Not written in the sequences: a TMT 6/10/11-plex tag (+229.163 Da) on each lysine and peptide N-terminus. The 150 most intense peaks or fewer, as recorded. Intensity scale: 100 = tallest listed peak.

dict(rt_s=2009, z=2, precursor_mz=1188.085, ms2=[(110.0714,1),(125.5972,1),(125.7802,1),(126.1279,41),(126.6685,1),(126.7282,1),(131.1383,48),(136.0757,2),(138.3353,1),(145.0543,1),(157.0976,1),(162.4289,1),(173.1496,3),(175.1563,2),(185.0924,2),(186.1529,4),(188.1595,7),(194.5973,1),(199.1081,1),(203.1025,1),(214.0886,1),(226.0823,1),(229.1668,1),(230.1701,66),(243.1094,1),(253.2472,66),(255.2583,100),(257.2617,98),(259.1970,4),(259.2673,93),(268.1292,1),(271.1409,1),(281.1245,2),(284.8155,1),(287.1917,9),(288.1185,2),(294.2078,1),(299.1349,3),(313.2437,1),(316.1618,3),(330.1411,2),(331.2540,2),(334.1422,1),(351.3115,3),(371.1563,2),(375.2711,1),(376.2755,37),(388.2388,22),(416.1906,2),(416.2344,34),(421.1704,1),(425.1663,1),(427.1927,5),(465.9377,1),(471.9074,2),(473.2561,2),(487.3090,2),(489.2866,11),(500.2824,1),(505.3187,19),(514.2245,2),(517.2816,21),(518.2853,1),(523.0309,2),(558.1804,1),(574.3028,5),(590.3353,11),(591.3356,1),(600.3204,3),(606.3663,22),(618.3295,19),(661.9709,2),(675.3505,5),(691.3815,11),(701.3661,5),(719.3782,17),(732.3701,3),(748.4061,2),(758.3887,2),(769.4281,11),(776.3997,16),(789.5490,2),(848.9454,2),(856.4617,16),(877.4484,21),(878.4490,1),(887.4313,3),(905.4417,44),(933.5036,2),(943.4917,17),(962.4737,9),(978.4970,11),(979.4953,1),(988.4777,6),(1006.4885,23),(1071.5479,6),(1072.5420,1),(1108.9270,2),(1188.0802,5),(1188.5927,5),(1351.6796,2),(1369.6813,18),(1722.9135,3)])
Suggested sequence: GETTTGETPSNQSSYTEK
P(correct): 0.99
PTMs: only the fixed ones | Elemental formula: C93[13C]8H161N23[15N]2O40 | Monoisotopic mass: 2374.1542 Da | Source protein: Low-temperature-induced 65 kDa protein (KIW84_012911, A0A9D5BIT4) | Position in protein: 716-733 | Protein's organism: Pisum sativum | Observed mass: 2374.155 Da
Fragment ions:
- reporter ion, 126.1279
- reporter ion, 131.1383
- imm Y, 136.0757
- PS-CO internal, 157.0976
- PS internal, 185.0924
- TP internal, 199.1081
- TT internal, 203.1025
- tag ion, 230.1701
- NQ internal, 243.1094
- a1, 259.1970
- PSN-H2O internal, 281.1245
- b1, 287.1917
- TGE internal, 288.1185
- PSN internal, 299.1349
- SNQ internal, 330.1411
- y1, 376.2755
- a2, 388.2388
- b2, 416.2344
- PSNQ internal, 427.1927
- y2-H2O, 487.3090
- a3, 489.2866
- y2, 505.3187
- PSNQS internal, 514.2245
- b3, 517.2816
- b3 iso1, 518.2853
- a4, 590.3353
- a4 iso1, 591.3356
- b4-H2O, 600.3204
- y3, 606.3663
- b4, 618.3295
- a5, 691.3815
- b5-H2O, 701.3661
- b5, 719.3782
- a6, 748.4061
- b6-H2O, 758.3887
- y4, 769.4281
- b6, 776.3997
- y5, 856.4617
- a7, 877.4484
- a7 iso1, 878.4490
- b7-H2O, 887.4313
- b7, 905.4417
- y6, 943.4917
- a8, 978.4970
- a8 iso1, 979.4953
- b8-H2O, 988.4777
- b8, 1006.4885
- y7, 1071.5479
- y7 iso1, 1072.5420
- precursor++, 1188.0802
- y10-H2O, 1351.6796
- y10, 1369.6813

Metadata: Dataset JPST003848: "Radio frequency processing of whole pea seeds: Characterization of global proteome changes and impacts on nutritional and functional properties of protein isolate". The sample derives from Lathyrus oleraceus subsp. oleraceus. Sample details: material: seed protein isolate. For digestion, trypsin was used. The data come from Q Exactive.